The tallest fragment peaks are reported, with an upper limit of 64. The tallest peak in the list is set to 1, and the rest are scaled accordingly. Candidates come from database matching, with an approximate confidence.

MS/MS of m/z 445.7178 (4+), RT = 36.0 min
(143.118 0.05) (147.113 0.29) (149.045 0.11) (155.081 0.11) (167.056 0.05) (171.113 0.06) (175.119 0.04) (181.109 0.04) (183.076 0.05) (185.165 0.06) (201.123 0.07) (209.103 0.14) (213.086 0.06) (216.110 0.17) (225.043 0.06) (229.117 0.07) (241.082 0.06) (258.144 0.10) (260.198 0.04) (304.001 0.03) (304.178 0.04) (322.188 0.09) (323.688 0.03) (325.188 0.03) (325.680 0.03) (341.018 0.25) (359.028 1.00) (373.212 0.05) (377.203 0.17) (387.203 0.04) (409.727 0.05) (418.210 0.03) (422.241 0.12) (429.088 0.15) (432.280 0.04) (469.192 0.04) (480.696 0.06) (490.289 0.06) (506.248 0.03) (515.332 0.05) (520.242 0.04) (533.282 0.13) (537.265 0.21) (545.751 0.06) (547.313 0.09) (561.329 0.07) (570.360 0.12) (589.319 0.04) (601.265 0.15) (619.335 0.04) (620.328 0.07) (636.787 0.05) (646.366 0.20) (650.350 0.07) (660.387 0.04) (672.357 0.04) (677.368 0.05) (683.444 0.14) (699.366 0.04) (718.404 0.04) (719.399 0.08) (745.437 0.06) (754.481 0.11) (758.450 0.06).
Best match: EAADSEHHTLQALTEK
Certainty: good, 90%
Alternative assignments: none
PTMs: none; Elemental formula: C74H118N22O29; Precursor error: -0.8 ppm; Explained intensity: 18%; Protein: Cytoskeleton associated protein 4 (CKAP4, F1ME65); Position in protein: 330-345; Taxon: Bos taurus; Measured neutral mass: 1778.842 Da; Residues whose order the peaks leave open: E1-E6, H7-Q11, T14-E15
Marked peaks:
  147.113 y1+
  183.076 b2-H2O+
  258.144 y2-H2O+
  377.203 y3+
  480.696 b9-H2O++
  490.289 y4+
  561.329 y5+
  589.319 y10++
  601.265 b11-H2O++
  636.787 b12-H2O++
  672.357 y6-NH3+
Probable co-eluting peptide: HAIPNLVK (2+, m/z 446.27): b2+ 209.103, b3+ 322.188, b5+ 533.282, y5+ 570.360, b6+ 646.366, y6+ 683.444, b7+ 745.437, y7+ 754.481

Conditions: Organism: Bos taurus. Tissue homogenised with beads, protein extracted and digested with the PreOmics iST kit; peptides in 3% acetonitrile/0.1% formic acid analysed by label-free nanoLC-MS/MS on an M-Class UPLC coupled to a Q Exactive HF-X; MaxQuant/Andromeda search. Digestion enzyme: trypsin. Ions fragmented via HCD.